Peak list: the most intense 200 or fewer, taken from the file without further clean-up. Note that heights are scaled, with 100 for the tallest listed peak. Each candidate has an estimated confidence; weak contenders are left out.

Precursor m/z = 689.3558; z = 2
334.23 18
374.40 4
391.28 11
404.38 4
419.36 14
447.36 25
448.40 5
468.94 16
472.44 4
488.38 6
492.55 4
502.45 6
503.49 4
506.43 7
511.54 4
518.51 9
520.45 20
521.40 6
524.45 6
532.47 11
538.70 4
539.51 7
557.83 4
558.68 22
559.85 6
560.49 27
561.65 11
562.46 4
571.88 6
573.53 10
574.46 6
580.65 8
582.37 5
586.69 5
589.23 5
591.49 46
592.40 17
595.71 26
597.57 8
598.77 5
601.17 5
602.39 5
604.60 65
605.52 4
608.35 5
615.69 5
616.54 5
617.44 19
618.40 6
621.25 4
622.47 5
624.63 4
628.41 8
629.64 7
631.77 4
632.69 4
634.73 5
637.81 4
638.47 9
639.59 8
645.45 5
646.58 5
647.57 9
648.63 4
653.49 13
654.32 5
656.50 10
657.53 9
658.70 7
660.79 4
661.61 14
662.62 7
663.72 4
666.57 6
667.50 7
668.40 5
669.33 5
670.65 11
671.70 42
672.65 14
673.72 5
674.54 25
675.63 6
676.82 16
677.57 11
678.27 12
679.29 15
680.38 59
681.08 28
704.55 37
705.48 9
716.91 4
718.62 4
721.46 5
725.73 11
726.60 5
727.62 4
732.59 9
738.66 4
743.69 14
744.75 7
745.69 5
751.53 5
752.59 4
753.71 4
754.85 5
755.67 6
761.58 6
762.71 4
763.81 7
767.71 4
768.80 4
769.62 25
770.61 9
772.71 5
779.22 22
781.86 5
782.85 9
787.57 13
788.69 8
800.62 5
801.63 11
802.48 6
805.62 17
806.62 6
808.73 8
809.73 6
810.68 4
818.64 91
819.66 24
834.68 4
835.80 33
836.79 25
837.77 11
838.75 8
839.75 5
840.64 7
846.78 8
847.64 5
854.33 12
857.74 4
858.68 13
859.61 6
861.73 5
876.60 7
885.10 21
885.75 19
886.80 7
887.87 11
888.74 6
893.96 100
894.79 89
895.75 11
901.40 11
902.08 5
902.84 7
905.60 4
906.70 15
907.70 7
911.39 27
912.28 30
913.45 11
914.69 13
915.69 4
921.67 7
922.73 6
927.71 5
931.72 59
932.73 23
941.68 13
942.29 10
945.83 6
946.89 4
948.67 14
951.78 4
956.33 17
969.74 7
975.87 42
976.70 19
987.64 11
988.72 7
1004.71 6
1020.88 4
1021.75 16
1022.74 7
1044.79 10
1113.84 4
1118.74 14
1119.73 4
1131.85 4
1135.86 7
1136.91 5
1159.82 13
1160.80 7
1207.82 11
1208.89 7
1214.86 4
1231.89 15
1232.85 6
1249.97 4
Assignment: AFDIINSDQNLK
Confidence: confident, 99%
Close rivals: n/a
Modified residues: none | Molecular formula: C60H96N16O21 | Monoisotopic mass: 1376.6936 Da | Error: +2.5 ppm | Observed mass: 1376.697 Da
Peak identities: y3 = 374.40, y4 = 502.45, y5 = 617.44, y6 = 704.55, y7 = 818.64, y8 = 931.72, y9 = 1044.79, y10 = 1159.82, y10 2+ = 580.65, b3 = 334.23, b4 = 447.36, b5 = 560.49, b6 = 674.54, b7 = 761.58, b8 = 876.60, b9 = 1004.71, b10 = 1118.74, b6-H2O = 656.50, b9-NH3 = 987.64, a4 = 419.36, a5 = 532.47, parent-H2O 2+ = 680.38, b4 isotope = 448.40, b5 isotope = 561.65, y5 isotope = 618.40, b6 isotope = 675.63, y6 isotope = 705.48, y7 isotope = 819.66, y8 isotope = 932.73, b9-NH3 isotope = 988.72, b10 isotope = 1119.73, y10 isotope = 1160.80

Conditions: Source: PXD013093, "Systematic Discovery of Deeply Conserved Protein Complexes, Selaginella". Sample organism: Selaginella moellendorffii. Sample details: run type: fraction series; material: green tissue; extract: native protein extract, size exclusion chromatography; fraction: SEC fraction 20. Protein cleavage by trypsin. Analysis was carried out on Orbitrap Fusion Lumos. Fragment m/z values are accurate only to about 0.5.